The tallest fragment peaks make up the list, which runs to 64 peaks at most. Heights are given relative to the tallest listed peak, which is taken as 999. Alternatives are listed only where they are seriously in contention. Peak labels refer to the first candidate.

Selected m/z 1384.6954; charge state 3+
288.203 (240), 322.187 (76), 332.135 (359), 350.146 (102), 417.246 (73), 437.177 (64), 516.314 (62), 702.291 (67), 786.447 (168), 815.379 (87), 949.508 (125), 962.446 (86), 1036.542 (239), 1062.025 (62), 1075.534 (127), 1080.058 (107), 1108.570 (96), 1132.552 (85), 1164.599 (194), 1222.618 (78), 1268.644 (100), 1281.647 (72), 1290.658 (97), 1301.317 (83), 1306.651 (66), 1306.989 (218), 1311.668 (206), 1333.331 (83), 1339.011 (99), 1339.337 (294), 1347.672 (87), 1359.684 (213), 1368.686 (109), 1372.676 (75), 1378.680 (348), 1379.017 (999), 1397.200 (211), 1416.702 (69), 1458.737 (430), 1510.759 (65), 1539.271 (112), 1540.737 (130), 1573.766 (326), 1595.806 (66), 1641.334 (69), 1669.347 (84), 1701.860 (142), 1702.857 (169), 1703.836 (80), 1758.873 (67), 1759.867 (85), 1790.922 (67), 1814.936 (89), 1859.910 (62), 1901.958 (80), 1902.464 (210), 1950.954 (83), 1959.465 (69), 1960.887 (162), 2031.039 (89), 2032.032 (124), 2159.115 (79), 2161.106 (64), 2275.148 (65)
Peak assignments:
1379.017,prec-NH3 3+
1458.737,y12
332.135,b3-H2O
1378.680,prec-H2O 3+
1573.766,y13
1339.337,y34 3+ M+1
288.203,y2
1036.542,y9
1306.989,y33 3+ M+1
1359.684,b12
1397.200,y23 2+
1902.464,y32 2+ M+1
1311.668,y11
1164.599,y10
1702.857,y14 M+1
786.447,y7
1701.860,y14
1075.534,b9
949.508,y8
1539.271,y26 2+
1080.058,y18 2+
350.146,b3
1339.011,y34 3+
1814.936,y15
815.379,b7
1347.672,b23 2+
962.446,b8
1132.552,b10
1669.347,y28 2+
1950.954,y33-NH3 2+
1901.958,y32 2+
2159.115,y18
417.246,y3
1281.647,b22-NH3 2+
1959.465,y33 2+
702.291,b6
1595.806,y27 2+
1306.651,y33 3+
1510.759,y25 2+
437.177,b4
516.314,y4
1859.910,b32-NH3 2+
Best candidate: HPDSHQLFIGNLPH[+57.0215]EVDKSELKDFFQSYGNVVELR
Match probability: 40%
Other possibilities: HPDSHQLFIGNLPHEVD[+57.0215]KSELKDFFQSYGNVVELR (confidence 15%); HPDSHQLFIGNLPHE[+57.0215]VDKSELKDFFQSYGNVVELR (confidence 10%); HPDSHQLFIGNLPHEVDK[+57.0215]SELKDFFQSYGNVVELR (confidence 5%)
Measured neutral mass: 4151.064 Da

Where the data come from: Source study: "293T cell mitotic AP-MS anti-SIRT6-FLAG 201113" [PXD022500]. The biological material was derived from Homo sapiens. Sample conditions: strain: HEK293T; material: cells; treatment: paclitaxel (mitotic arrest); time: mitosis; medium: DMEM with 10% fetal bovine serum; extract: anti-FLAG immunoprecipitation, in-gel digest. Proteins were digested with trypsin. Spectra were acquired by HCD fragmentation; the instrument was Q Exactive HF.